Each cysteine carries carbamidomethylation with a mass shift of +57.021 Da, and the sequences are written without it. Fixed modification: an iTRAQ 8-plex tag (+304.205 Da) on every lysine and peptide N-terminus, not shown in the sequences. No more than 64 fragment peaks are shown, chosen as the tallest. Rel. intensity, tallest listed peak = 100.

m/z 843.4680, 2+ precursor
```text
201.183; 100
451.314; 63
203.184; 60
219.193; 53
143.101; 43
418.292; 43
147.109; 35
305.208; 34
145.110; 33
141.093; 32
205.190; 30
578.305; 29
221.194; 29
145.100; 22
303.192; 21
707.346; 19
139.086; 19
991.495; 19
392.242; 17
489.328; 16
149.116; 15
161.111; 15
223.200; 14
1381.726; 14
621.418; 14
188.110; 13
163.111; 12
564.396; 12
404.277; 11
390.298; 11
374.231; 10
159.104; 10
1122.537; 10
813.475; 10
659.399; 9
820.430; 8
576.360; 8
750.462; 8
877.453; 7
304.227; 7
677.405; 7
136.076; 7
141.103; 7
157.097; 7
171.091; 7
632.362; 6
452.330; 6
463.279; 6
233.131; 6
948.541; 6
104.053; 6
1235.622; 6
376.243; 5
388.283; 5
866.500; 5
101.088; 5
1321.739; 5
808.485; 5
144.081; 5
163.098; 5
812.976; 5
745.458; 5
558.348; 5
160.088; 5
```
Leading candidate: SADELGNMLK (99%)
PTMs: only the fixed ones | Elemental formula: C58[13C]14H124N18[15N]2O23S | Calculated monoisotopic mass: 1684.9279 Da | Bonds covered: 9 of 9 | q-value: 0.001 | Protein's organism: Microcystis aeruginosa | Measured neutral mass: 1684.921 Da
Assignments: imm(M) at 104.053 | cleaved tag at 305.208 | b1 at 392.242 | y1 at 451.314 | b2 at 463.279 | y2 at 564.396 | b3 at 578.305 | b4 at 707.346 | b5 at 820.430 | y5 at 866.500 | b6 at 877.453 | b7 at 991.495 | b8 at 1122.537 | b9 at 1235.622

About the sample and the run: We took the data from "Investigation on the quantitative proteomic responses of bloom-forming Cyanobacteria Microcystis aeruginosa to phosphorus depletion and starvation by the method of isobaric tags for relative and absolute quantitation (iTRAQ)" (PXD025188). The sample under study is from Microcystis aeruginosa. The study asks how phosphorus limitation changes the proteome of the bloom-forming cyanobacterium Microcystis aeruginosa FACHB-905 and its microcystin production. Cultures were grown for 7 days at 5.4, 0.054 or 0 mg/L phosphorus, and biological replicates were combined in one 8-plex iTRAQ experiment. The runs are the 15 SCX fractions of that single labelled mixture. Conditions of this sample: strain: FACHB-905; material: cells; medium: BG-11 with varied phosphorus; time: 7 days; mixed conditions: phosphorus 5.4 mg/L (2 replicates), 0.054 mg/L (3 replicates), 0 mg/L (3 replicates); fraction: SCX fraction 7. The proteins underwent trypsin digestion. Mass spectrometer Q Exactive HF, fragmentation HCD.